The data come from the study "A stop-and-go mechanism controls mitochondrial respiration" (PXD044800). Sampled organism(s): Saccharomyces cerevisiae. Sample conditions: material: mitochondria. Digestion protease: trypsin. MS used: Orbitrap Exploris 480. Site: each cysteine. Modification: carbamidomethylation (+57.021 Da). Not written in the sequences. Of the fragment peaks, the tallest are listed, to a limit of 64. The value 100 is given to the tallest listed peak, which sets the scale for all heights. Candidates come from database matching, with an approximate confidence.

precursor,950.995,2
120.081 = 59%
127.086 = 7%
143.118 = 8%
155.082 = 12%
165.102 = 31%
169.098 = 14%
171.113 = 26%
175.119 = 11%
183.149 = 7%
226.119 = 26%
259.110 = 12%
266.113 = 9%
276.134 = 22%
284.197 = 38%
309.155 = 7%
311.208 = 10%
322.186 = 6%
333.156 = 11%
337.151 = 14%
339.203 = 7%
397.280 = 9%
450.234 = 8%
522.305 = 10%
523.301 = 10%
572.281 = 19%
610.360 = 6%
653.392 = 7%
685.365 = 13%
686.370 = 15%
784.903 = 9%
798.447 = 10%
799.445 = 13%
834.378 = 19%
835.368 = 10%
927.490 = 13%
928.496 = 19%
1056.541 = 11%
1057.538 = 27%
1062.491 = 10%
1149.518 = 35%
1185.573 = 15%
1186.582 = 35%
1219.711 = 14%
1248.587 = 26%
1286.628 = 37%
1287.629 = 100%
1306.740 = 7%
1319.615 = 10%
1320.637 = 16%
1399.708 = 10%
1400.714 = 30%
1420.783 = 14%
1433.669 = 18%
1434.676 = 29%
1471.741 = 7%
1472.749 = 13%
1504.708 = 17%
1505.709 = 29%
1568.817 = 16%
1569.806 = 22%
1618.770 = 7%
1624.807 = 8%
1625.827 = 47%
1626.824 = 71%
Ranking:
#1 AVLLANAVSIDFDYFSR (confidence 99%)
Mods: none; Elemental formula: C88H133N21O26; From protein: Altered inheritance rate of mitochondria protein 25 (AIM25, P47140); Position in protein: 294-310; Observed mass: 1899.975 Da
Labelled peaks: 120.081: imm F, 284.197: b3, 1149.518: y9, 1434.676: y12 isotope, 1505.709: y13 isotope, 1248.587: y10, 171.113: b2, 834.378: y6, 572.281: y4, 1433.669: y12, 1504.708: y13, 175.119: y1, 1062.491: y8, 1319.615: y11, 397.280: b4, 143.118: a2, 653.392: b7
Likely co-fragmented peptide: FQGPALTEEEIYSLFR, charge 2, m/z 950.48; its peaks: 276.134: b2, 322.186: y2, 333.156: b3, 522.305: y4, 685.365: y5, 798.447: y6, 927.490: y7, 1056.541: y8, 1185.573: y9, 1286.628: y10, 1399.708: y11